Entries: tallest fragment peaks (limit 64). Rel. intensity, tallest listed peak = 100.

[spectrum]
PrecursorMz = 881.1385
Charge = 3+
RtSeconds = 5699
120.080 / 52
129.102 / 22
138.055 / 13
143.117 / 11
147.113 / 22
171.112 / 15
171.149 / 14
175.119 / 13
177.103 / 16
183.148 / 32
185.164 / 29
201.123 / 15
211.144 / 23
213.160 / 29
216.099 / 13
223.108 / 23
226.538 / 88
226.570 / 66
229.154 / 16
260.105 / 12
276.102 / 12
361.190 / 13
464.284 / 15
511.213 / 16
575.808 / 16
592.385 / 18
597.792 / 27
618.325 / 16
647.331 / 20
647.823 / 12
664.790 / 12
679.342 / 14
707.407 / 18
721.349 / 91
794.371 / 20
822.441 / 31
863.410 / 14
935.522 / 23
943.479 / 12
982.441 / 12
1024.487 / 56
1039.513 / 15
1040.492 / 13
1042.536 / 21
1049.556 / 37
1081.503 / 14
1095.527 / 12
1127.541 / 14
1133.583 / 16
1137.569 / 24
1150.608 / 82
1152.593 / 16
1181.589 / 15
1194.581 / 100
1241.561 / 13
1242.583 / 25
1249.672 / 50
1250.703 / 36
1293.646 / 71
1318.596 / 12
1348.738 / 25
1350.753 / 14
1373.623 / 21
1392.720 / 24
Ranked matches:
* VLLDAHMDEIGVVVTNIDDKGFLK (confident, 99%)
Mods: none | Molecular formula: C118H193N29O37S | Explained intensity: 52% | Bond coverage: 14 of 23 | Protein match: M42 family peptidase (CBS1_07220, A0AAE5XCM4) | Protein's organism: Fervidobacterium changbaicum
Marked peaks: 120.080 is F immonium, 129.102 is y1-H2O, 143.117 is int(IG-CO), 147.113 is y1, 171.112 is int(IG), 185.164 is a2, 201.123 is int(VT), 213.160 is b2, 216.099 is int(TN), 464.284 is y4, 575.808 is y10++, 592.385 is y5, 597.792 is b11++, 647.331 is b12++, 707.407 is y6, 822.441 is y7, 935.522 is y8, 1024.487 is b9, 1049.556 is y9, 1133.583 is y10-NH3, 1137.569 is b10, 1150.608 is y10, 1194.581 is b11, 1249.672 is y11, 1293.646 is b12, 1348.738 is y12, 1392.720 is b13

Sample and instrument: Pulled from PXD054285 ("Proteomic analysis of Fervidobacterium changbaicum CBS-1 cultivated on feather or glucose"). Sample source (organism): Fervidobacterium changbaicum. The sample: strain: CBS-1; genome: CP026721. Enzyme used for proteolysis: trypsin. Spectrometer: Orbitrap Exploris 480.